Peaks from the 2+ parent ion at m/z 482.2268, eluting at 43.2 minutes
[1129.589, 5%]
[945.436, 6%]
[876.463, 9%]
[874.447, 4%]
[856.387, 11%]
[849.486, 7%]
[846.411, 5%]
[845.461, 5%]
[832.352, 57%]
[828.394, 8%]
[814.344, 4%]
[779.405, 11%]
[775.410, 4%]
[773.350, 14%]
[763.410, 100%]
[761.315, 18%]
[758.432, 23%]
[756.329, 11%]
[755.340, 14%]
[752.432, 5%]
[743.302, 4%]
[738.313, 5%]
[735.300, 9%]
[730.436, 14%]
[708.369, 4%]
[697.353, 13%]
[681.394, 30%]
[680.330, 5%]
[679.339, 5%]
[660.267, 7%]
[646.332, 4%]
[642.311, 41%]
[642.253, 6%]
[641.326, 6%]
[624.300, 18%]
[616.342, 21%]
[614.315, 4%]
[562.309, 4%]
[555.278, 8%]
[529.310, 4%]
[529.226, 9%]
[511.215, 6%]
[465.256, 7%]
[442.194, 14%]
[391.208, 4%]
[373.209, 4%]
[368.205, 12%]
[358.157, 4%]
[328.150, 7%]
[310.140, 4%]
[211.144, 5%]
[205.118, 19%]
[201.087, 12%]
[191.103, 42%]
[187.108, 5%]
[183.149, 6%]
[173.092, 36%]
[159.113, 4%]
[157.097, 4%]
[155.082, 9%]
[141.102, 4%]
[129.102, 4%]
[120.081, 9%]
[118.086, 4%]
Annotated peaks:
ion	m/z
y2 +TA	191.103
b2 +IP	211.144
b5 +TEN	555.278
b6 +S	642.311
b7 +M	773.350
y2-H2O	173.092
y7-H2O	735.300
y8-H2O	832.352
b6-H2O	624.300
b7-H2O	755.340
b7-NH3	756.329
b8-H2O	856.387
a2	183.149
a6	614.315
int PTE-H2O	310.140
int PTE	328.150
int PTEN	442.194
int PTENS	529.226
int PTENSM	660.267
Rank 1: IPTENSMTA [confident, 99%]
Modifications: none; Backbone bonds with an ion: 4 of 8; Protein: Desmoglein-2 (DSG2, Q14126); Residues: 1063-1071; Protein's organism: Homo sapiens; Neutral mass: 962.439 Da
Another precursor seems to contribute: AEFSRPASV, charge 2, m/z 482.25; its peaks: y1 118.086, b2 201.087, y2 205.118, y4 373.209, y5 529.310, y6 616.342, y7 763.410, b8 846.411

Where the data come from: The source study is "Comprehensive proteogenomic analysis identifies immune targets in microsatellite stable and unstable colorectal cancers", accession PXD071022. The origin of the sample is Homo sapiens. Sample conditions: material: primary tumor tissue (large intestine); clinical group: mucinous adenocarcinoma; extract: HLA class I peptides (W6/32 immunoprecipitation). Enzyme: none (no digestion step). What were the spectra measured on? Orbitrap Ascend.